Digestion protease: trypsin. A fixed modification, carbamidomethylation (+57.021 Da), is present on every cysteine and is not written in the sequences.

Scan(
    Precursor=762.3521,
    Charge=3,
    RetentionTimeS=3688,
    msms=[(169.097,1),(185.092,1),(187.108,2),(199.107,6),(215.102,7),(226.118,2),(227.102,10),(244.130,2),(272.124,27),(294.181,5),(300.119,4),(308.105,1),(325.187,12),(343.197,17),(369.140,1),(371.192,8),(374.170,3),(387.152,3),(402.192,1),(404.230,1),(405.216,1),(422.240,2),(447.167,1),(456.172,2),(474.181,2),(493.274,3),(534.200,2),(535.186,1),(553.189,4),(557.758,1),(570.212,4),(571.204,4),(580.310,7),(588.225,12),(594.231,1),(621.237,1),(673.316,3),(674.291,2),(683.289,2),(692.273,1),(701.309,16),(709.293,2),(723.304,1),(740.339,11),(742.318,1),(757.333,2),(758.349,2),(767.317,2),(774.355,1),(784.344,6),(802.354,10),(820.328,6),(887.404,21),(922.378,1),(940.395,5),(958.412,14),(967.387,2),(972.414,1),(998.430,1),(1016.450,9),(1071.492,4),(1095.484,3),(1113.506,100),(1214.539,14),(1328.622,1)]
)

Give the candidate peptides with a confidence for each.
VDGVPSDSSNITPEFCSAQFK
Confidence: 99%

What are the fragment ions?
294.181 is y2, 422.240 is y3, 493.274 is y4, 580.310 is y5, 740.339 is y6, 887.404 is y7, 1016.450 is y8, 1113.506 is y9, 1214.539 is y10, 215.102 is b2, 272.124 is b3, 371.192 is b4, 757.333 is b8, 958.412 is b10, 1071.492 is b11, 404.230 is y3-H2O, 405.216 is y3-NH3, 723.304 is y6-NH3, 998.430 is y8-H2O, 1095.484 is y9-H2O, 940.395 is b10-H2O, 187.108 is a2, 244.130 is a3, 343.197 is a4, 185.092 is int. PS, 199.107 is int. TP, 227.102 is int. PE, 300.119 is int. PSD, 308.105 is int. FC, 374.170 is int. PEF, 387.152 is int. PSDS, 447.167 is int. CSAQ, 474.181 is int. PSDSS, 534.200 is int. PEFC, 588.225 is int. PSDSSN, 621.237 is int. PEFCS, 692.273 is int. PEFCSA